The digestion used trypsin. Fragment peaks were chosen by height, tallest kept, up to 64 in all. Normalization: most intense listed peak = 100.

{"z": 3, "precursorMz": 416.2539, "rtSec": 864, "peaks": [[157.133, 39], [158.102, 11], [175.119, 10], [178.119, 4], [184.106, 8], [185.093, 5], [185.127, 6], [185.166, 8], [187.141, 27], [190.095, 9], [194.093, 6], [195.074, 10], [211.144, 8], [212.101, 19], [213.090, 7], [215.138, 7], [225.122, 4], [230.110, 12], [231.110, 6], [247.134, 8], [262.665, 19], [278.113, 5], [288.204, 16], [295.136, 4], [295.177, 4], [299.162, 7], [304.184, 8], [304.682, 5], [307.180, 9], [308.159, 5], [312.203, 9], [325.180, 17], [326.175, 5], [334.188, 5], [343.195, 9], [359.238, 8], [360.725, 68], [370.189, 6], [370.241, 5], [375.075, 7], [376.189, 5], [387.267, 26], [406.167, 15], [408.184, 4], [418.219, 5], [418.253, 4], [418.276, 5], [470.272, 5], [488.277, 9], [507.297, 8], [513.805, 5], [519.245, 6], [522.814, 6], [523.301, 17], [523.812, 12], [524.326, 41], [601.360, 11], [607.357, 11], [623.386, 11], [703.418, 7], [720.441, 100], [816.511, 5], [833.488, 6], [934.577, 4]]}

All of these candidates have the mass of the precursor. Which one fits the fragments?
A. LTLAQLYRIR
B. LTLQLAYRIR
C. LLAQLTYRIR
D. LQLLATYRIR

A. Matches (b and y ions) = 7 for A, 5 for B, 4 for C and 4 for D.

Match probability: 90%
Peaks accounted for: y1 175.119, a2 187.141, b2 215.138, y2 288.204, y4^2 304.184, y5^2 360.725, y4 607.357, b6-NH3 623.386, y5-NH3 703.418, y5 720.441